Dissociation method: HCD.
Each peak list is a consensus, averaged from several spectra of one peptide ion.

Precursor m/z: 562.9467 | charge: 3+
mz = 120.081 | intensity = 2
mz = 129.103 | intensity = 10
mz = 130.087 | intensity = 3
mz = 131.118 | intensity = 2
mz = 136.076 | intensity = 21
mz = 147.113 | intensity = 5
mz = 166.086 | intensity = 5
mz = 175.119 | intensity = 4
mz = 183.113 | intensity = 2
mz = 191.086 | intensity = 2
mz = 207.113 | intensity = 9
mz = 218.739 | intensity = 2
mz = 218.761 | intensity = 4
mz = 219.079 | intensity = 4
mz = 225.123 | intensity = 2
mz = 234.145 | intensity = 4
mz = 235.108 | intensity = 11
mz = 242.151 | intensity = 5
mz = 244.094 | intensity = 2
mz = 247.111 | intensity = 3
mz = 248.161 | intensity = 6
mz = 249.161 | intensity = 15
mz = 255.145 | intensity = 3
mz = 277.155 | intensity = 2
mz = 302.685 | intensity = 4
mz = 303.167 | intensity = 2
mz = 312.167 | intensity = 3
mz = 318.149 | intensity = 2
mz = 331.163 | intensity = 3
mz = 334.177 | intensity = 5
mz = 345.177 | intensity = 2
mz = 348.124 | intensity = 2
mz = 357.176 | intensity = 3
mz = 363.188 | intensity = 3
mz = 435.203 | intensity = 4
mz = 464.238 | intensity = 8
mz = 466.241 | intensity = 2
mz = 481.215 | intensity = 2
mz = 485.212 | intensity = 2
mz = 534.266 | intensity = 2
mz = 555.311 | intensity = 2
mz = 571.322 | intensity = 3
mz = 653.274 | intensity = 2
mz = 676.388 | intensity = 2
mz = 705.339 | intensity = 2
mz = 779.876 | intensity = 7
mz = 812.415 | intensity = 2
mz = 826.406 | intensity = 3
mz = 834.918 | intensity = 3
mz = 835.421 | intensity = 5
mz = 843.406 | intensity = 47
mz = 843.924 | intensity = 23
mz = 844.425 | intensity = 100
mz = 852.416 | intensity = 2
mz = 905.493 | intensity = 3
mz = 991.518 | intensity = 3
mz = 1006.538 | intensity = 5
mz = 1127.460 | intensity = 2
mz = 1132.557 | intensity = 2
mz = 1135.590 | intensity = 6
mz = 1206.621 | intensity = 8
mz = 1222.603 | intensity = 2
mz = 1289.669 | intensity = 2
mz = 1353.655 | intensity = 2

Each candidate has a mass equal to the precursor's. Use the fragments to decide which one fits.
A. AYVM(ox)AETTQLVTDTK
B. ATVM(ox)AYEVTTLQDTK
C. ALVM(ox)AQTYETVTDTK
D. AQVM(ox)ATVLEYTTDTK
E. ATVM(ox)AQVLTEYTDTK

The answer is AYVM(ox)AETTQLVTDTK, option A. Matched b and y ions stand at 13 for A, 5 for B, 4 for C, 4 for D and 4 for E.

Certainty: 99%
Interpreted peaks:
y1: 147.113
y2: 248.161
y3: 363.188
y4: 464.238
y6: 676.388
y8: 905.493
y9: 1006.538
y10: 1135.590
y11: 1206.621
y12: 1353.655
b2: 235.108
b3: 334.177
b4: 481.215
y1-H2O: 129.103
y1-NH3: 130.087
y3-H2O: 345.177
y12-CH4SO: 1289.669
a2: 207.113
precursor²⁺: 843.924
internal VM(ox)A: 318.149
internal TTQ: 331.163
internal M(ox)AE: 348.124
Y immonium: 136.076